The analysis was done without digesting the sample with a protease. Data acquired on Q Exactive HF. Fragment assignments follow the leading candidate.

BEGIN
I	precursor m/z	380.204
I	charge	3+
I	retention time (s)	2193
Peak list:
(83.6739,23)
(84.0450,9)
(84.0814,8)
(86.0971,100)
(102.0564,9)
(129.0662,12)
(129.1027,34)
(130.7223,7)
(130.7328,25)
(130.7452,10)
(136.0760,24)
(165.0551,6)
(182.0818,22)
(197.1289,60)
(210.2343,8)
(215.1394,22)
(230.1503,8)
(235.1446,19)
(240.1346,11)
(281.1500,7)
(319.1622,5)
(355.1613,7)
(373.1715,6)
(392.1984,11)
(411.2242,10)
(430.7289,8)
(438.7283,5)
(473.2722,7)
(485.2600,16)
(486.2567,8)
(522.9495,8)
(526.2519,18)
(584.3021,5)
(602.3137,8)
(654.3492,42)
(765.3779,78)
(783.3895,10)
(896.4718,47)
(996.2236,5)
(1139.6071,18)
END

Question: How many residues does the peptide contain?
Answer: A total of 9 residues.

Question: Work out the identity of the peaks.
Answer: 86.0971 -> imm. L/I, 765.3779 -> y6-H2O, 896.4718 -> y7, 654.3492 -> y5, 136.0760 -> imm. Y, 215.1394 -> a2, 182.0818 -> y1, 526.2519 -> y4, 485.2600 -> b4, 392.1984 -> y6^2, 783.3895 -> y6, 411.2242 -> y3, 84.0450 -> imm. E-H2O, 102.0564 -> a1, 84.0814 -> imm. K-NH3, 486.2567 -> int. IEKD, 230.1503 -> int. TK, 473.2722 -> int. KDTK, 355.1613 -> int. EKD-H2O, 373.1715 -> int. EKD, 319.1622 -> y5-NH3^2

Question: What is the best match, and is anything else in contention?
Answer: EIIEKDTKY
Conf.: 0.99

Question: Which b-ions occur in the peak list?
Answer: b4.